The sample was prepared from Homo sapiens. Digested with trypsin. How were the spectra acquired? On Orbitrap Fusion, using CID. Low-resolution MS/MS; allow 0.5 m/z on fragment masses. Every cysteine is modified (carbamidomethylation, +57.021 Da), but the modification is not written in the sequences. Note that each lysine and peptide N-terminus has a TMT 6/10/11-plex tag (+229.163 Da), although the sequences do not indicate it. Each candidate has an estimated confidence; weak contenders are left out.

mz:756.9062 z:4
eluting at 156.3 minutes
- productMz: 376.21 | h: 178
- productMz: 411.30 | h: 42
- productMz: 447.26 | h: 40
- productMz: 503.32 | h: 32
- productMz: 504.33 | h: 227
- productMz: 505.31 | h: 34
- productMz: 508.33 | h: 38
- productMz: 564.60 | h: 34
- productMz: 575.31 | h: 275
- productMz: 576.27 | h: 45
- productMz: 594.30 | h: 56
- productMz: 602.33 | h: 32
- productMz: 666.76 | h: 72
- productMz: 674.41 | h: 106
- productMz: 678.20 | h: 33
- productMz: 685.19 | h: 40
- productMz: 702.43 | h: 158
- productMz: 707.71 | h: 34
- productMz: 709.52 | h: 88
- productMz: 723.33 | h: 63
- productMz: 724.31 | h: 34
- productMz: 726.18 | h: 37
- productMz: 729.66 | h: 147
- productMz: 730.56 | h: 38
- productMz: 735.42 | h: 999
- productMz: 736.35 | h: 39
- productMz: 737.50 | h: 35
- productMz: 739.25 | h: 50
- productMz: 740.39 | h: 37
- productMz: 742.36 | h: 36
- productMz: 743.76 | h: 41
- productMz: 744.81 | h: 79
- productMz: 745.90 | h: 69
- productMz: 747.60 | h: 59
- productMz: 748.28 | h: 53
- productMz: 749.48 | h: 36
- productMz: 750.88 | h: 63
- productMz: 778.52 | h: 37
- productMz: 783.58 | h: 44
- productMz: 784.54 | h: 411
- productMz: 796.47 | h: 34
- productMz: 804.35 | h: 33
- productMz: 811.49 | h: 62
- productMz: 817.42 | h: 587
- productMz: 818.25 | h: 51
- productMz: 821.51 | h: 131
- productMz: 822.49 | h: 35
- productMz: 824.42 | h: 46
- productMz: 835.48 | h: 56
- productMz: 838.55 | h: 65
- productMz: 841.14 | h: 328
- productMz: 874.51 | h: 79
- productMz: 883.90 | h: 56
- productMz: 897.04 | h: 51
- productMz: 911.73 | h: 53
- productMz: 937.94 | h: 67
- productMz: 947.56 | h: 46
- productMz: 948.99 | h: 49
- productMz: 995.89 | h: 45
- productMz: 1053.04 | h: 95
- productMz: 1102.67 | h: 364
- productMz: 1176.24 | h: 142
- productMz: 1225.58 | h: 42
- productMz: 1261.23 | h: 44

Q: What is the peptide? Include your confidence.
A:
#1 ACNLDVILGFDGSRDQNVFVAQK - 99%

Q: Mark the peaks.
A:
- y1+, 376.21
- y2+, 504.33
- y4+, 674.41
- y5+, 821.51
- y15++, 948.99
- y20+++, 817.42
- b13++, 796.47
- b18++, 1102.67
- b19++, 1176.24
- b21++, 1261.23
- y3+ or b3+, 575.31
- b17++ or y17-H2O++, 1053.04
- y2+ isotope, 505.31
- y5+ isotope, 822.49